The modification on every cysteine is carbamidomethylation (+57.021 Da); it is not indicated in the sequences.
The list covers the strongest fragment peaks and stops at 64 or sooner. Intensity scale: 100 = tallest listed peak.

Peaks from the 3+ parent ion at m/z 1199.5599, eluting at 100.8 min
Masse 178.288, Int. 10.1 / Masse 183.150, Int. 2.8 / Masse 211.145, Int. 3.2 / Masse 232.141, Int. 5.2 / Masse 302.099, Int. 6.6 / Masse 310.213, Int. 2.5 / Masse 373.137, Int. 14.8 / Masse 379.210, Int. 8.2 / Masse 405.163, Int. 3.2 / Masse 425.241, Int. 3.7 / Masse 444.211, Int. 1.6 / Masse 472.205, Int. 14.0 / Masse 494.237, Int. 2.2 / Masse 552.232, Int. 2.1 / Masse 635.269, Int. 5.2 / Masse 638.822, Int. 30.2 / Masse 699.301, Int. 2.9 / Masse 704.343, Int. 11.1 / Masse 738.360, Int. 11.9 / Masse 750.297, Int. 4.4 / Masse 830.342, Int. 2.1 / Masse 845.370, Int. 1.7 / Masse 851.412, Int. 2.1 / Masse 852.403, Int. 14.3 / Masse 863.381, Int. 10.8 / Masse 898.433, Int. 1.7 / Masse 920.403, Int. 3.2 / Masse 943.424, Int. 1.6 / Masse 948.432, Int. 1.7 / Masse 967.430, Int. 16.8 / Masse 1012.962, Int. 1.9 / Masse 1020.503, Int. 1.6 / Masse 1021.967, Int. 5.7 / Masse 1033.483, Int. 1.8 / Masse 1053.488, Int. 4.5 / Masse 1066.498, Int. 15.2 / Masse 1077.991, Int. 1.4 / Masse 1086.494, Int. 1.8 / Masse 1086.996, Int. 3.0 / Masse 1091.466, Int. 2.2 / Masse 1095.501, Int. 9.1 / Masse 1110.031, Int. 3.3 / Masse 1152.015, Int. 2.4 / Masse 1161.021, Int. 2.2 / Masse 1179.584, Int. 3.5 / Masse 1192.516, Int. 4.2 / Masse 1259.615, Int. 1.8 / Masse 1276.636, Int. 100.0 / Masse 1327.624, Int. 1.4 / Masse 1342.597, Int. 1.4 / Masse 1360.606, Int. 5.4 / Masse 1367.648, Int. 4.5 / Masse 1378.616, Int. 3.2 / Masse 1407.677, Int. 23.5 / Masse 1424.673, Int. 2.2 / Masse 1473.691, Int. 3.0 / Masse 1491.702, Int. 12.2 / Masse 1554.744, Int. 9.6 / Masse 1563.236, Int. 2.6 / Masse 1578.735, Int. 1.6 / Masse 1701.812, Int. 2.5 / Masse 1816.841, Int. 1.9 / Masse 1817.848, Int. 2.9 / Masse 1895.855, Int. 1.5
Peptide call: DDAAVYDLGNGTSVISTTDFFMPIVDNPFDFGR
Match confidence: near certain, 99%
Mods: none
Theoretical neutral mass: 3595.6453 Da
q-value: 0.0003
Fragment ions: {"int. PI-28": 183.150, "int. PI": 211.145, "y2": 232.141, "b3": 302.099, "int. PIV": 310.213, "b4": 373.137, "y3": 379.210, "int. STTD": 405.163, "int. PIVD": 425.241, "a5": 444.211, "b5": 472.205, "y4": 494.237, "b6": 635.269, "y11^2": 638.822, "y12^2": 704.343, "y6": 738.360, "b7": 750.297, "b8-18": 845.370, "y14^2": 851.412, "y7": 852.403, "b8": 863.381, "b9": 920.403, "y8": 967.430, "y18^2": 1053.488, "y9": 1066.498, "b11": 1091.466, "y19^2": 1110.031, "y10": 1179.584, "b12": 1192.516, "y11-17": 1259.615, "y11": 1276.636, "b14-18": 1360.606, "y25^2": 1367.648, "b14": 1378.616, "y12": 1407.677, "b15-18": 1473.691, "b15": 1491.702, "y13": 1554.744, "y28^2": 1563.236, "b16": 1578.735, "y14": 1701.812, "y15": 1816.841, "y15 13C": 1817.848, "b19": 1895.855}

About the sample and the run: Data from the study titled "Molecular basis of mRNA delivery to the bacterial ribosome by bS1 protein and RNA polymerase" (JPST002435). Species: Escherichia coli. The sample: fraction: peptide SEC fraction 5. Protease for the digest: trypsin. Peptides were fragmented with HCD and the spectra were recorded on Orbitrap Fusion Lumos.